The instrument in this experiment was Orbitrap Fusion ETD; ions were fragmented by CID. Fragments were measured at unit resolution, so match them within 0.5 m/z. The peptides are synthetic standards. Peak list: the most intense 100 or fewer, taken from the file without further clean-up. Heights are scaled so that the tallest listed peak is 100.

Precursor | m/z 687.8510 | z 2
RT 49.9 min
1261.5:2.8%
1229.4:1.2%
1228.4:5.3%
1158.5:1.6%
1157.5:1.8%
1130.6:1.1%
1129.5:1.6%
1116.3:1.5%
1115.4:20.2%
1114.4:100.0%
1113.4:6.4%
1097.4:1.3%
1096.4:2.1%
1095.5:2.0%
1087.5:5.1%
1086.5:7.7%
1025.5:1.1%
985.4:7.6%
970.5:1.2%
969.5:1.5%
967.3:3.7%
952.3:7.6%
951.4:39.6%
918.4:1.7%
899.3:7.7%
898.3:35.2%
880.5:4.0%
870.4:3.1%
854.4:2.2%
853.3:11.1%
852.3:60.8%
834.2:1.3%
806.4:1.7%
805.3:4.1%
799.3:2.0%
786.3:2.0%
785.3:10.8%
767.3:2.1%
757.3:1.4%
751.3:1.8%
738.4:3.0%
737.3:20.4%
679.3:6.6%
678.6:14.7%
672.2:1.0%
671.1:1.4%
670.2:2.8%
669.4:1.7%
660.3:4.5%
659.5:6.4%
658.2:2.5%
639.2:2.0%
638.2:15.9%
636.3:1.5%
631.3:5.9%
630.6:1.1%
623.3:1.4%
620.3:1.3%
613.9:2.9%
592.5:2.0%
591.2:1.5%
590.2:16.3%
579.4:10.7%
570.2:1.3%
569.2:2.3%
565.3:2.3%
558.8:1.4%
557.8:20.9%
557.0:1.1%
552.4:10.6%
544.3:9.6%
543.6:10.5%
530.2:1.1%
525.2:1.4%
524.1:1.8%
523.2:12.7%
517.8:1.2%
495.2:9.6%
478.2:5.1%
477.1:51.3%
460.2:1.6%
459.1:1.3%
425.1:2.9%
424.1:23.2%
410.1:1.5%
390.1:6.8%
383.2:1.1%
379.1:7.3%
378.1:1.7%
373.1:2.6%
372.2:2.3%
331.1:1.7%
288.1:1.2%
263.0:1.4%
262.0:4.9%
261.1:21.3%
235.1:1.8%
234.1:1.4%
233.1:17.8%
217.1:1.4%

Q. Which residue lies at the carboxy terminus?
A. It is lysine (K).

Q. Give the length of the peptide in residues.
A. It contains 11 residues.

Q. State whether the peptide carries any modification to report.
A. No modification to report.

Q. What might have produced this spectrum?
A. LFYVDFLSQDK
ID confidence: confident, 99%
Next best: -

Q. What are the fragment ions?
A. 262.0 -> y2 +DK; 390.1 -> y3 +Q; 477.1 -> y4 +S; 590.2 -> y5 +L; 737.3 -> y6 +F; 852.3 -> y7 +D; 951.4 -> y8 +V; 1114.4 -> y9 +Y; 557.8 -> y9²⁺; 1261.5 -> y10 +F; 631.3 -> y10²⁺; 261.1 -> b2 +LF; 424.1 -> b3 +Y; 523.2 -> b4 +V; 638.2 -> b5 +D; 785.3 -> b6 +F; 898.3 -> b7 +L; 985.4 -> b8 +S; 1113.4 -> b9 +Q; 1228.4 -> b10 +D; 372.2 -> y3-H2O; 373.1 -> y3-NH3; 767.3 -> b6-H2O; 880.5 -> b7-H2O; 1095.5 -> b9-H2O; 233.1 -> a2; 495.2 -> a4; 870.4 -> a7; 678.6 -> p-H2O²⁺; 425.1 -> b3 isotope; 478.2 -> y4 isotope; 524.1 -> b4 isotope; 591.2 -> y5 isotope; 639.2 -> b5 isotope; 738.4 -> y6 isotope; 786.3 -> b6 isotope; 853.3 -> y7 isotope; 899.3 -> b7 isotope; 952.3 -> y8 isotope; 1115.4 -> y9 isotope; 1229.4 -> b10 isotope